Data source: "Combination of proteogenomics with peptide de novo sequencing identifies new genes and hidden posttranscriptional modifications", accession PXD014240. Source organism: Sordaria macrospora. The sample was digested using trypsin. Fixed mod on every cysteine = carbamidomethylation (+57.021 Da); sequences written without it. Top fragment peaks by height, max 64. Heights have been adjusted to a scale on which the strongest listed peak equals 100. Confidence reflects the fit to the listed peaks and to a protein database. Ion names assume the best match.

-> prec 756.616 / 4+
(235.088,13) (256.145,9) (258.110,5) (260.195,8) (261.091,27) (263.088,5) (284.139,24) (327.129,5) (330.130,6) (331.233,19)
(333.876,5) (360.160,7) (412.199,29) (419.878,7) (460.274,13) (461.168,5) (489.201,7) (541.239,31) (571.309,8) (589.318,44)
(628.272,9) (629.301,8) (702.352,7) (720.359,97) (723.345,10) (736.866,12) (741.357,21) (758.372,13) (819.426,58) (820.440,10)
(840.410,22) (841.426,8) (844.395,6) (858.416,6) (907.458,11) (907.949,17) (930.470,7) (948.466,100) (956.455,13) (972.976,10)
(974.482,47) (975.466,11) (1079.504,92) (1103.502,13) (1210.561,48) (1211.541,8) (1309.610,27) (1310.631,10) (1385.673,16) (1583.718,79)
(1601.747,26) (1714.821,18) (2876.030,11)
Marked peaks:
260.20: y2 +LK
331.23: y3 +A
460.27: y4 +E
589.32: y5 +E
720.36: y6 +M
819.43: y7 +V
948.47: y8 +E
1079.50: y9 +M
1210.56: y10 +M
1309.61: y11 +V
974.48: b9
629.30: b11^2 +PW
419.88: b11^3
1385.67: b12 +Q
1601.75: b14 +ES
1714.82: b15 +L
907.46: b16^2 +V
972.98: b17^2 +M
571.31: y5-18
702.35: y6-18
930.47: y8-18
956.46: b9-18
1583.72: b14-18
256.15: int(PW-28)
258.11: int(QE)
261.09: int(ME)
263.09: int(MM)
284.14: int(PW)
330.13: int(EEA)
360.16: int(MEV)
412.20: int(PWQ)
461.17: int(MEEA)
489.20: int(EVME)
541.24: int(PWQE)
628.27: int(PWQES)
741.36: int(PWQESL)
Peptide matches:
1. DGKKESESLPWQESLVMMEVMEEALK: confident, 99%
PTMs: none; Molecular formula: C130H211N31O45S3; Explained intensity: 84%; Cleavages seen: 14 of 25; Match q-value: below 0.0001; Species: Sordaria macrospora